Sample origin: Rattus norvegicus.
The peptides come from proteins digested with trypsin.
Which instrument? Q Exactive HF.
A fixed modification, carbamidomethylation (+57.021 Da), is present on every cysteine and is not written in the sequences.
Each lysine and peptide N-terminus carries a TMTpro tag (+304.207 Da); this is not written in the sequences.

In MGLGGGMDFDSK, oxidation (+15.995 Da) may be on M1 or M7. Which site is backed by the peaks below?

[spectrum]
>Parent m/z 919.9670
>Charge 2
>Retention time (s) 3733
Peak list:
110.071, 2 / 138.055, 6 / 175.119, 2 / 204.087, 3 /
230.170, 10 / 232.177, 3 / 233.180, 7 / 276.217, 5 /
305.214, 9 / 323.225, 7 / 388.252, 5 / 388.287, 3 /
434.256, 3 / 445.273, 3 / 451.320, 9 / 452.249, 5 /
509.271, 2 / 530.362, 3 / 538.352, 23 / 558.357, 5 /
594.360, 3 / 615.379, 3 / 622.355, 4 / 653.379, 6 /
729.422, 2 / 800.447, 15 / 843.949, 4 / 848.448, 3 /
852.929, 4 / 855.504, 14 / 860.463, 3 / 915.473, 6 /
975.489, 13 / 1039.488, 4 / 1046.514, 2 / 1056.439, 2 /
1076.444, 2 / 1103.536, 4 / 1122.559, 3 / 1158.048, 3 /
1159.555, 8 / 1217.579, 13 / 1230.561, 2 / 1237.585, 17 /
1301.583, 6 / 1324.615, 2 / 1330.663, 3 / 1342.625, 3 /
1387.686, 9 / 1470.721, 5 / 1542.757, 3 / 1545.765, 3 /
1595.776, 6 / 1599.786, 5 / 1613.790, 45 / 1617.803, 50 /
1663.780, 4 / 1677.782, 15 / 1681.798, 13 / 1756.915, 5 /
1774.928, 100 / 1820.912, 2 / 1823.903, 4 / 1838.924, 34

The assignment to M1 agrees with b1+ at 452.249, y9+ at 1217.579 and y11+ at 1387.686, while the assignment to M7 does not. Site assignment: M1 (M(+15.99)GLGGGMDFDSK).

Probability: 0.99
Peak identities: 451.320 [y1+], 538.352 [y2+], 653.379 [y3+], 800.447 [y4+], 915.473 [y5+], 1046.514 [y6+], 1103.536 [y7+], 1217.579 [y9+], 1330.663 [y10+], 1387.686 [y11+], 452.249 [b1+], 509.271 [b2+], 622.355 [b3+], 1039.488 [b8+], 1301.583 [b10+], 445.273 [b2-CH4SO+], 558.357 [b3-CH4SO+], 615.379 [b4-CH4SO+], 729.422 [b6-CH4SO+], 860.463 [b7-CH4SO+], 975.489 [b8-CH4SO+], 1122.559 [b9-CH4SO+], 1237.585 [b10-CH4SO+], 1324.615 [b11-CH4SO+], 594.360 [a3+], 1838.924 [precursor+], 305.214 [intact tag]